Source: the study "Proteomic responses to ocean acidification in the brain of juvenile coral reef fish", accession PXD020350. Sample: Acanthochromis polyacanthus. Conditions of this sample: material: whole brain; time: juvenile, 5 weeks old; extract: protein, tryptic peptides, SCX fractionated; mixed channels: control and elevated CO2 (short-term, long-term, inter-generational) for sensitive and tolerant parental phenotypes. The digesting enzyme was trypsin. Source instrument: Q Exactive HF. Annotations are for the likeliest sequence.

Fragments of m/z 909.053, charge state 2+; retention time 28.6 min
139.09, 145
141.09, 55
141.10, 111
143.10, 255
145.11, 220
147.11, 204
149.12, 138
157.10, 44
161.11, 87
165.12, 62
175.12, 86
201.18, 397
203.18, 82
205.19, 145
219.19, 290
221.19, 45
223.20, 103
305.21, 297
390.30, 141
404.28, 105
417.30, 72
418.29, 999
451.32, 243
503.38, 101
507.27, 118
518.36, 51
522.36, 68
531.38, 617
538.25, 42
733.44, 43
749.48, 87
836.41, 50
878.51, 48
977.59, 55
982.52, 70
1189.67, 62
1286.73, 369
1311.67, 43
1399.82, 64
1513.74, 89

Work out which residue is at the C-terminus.
Residue: lysine (K).

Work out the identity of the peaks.
451.32 [y1], 522.36 [y2], 749.48 [y5], 878.51 [y6], 977.59 [y7], 1189.67 [y9], 1286.73 [y10], 1399.82 [y11], 418.29 [b1], 531.38 [b2], 390.30 [a1], 503.38 [a2], 538.25 [PPDVE internal], 305.21 [whole tag]

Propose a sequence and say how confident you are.
(itraq8)-ILPPDVEGGLAK(itraq8) (prob. 99%)

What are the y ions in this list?
y1, y2, y5, y6, y7, y9, y10 and y11.

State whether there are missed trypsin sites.
Zero missed sites.